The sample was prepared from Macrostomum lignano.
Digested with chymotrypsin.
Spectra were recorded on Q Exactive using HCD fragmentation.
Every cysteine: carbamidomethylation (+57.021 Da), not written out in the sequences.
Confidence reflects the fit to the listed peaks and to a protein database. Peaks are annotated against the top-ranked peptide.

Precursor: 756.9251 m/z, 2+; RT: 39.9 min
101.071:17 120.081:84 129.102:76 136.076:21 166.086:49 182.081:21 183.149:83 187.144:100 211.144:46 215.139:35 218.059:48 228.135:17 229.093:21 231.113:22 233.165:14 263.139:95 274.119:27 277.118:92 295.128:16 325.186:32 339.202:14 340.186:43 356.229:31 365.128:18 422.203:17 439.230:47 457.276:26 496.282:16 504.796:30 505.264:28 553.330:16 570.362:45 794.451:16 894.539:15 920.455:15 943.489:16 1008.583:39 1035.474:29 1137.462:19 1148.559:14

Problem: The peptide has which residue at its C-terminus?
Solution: It is phenylalanine (F).

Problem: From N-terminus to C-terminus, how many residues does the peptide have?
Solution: A total of 13 residues.

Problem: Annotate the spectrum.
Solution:
mz,ion
120.081,immonium F
166.086,y(1)
183.149,int. LP-28
187.144,a(2)
211.144,int. LP
215.139,b(2)
228.135,int. NL
229.093,int. NN
277.118,y(2)-18
295.128,y(2)
325.186,int. NLP
340.186,int. PIE
356.229,int. IKN
439.230,int. PINN
457.276,b(4)
496.282,b(9)-17^2
504.796,b(9)^2
505.264,y(4)
570.362,b(5)
894.539,b(8)
943.489,y(8)
1008.583,b(9)

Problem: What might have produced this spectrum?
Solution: TIKNLPINNPIEF (very strong, 99%)

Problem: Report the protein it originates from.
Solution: SCO-spondin (BOX15_Mlig000138g1, A0A267FNX5), residues 1259 to 1271; the same sequence is also encoded elsewhere (other genes: 3).

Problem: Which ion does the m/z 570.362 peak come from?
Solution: m/z 570.362 is due to b(5), that is, the first 5 residues (TIKNL), charge 1+.

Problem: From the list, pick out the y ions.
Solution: y1, y2, y4 and y8.

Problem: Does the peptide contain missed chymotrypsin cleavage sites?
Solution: Zero missed sites.